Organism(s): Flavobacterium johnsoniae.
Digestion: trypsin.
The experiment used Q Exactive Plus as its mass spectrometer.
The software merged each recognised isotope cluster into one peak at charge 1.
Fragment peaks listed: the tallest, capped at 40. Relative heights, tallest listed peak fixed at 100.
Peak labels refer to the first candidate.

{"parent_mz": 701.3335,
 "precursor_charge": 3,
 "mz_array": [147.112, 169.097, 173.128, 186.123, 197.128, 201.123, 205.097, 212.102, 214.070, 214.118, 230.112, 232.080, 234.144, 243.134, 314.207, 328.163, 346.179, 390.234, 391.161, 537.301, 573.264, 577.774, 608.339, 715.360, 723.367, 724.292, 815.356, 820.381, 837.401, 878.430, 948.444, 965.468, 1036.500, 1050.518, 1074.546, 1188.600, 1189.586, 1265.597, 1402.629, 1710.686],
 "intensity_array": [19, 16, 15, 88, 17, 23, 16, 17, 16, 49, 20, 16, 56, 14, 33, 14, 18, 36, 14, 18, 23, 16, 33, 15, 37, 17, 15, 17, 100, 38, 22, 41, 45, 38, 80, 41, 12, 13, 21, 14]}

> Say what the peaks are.
147.112 is y1 +K, 234.144 is y2 +S, 390.234 is y4 +GV, 537.301 is y5 +F, 608.339 is y6 +A, 723.367 is y7 +D, 837.401 is y8 +N, 965.468 is y9 +Q, 1036.500 is y10 +A, 205.097 is b2 +FG, 391.161 is b4 +GE, 724.292 is b7 +VM[Oxidation]S, 1265.597 is b12, 820.381 is y8-NH3, 948.444 is y9-NH3, 573.264 is b6-CH4SO, 173.128 is internal SL-CO, 201.123 is internal SL, 212.102 is internal TQ-H2O, 230.112 is internal TQ, 328.163 is internal QAQ

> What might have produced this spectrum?
FGGEVM[Oxidation]SLTQAQNDAFGVSK, 0.99

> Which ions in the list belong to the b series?
b2, b4, b7 and b12.

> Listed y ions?
y1, y2, y4, y5, y6, y7, y8, y9 and y10.

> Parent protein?
TonB-linked outer membrane protein, SusC/RagA family (SAMN05444388_10228, A0A1M5IBV6), residues 865 to 884.

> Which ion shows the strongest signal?
The peak at m/z 837.401 comes from y8, that is, the last 8 residues (NDAFGVSK), charge 1+.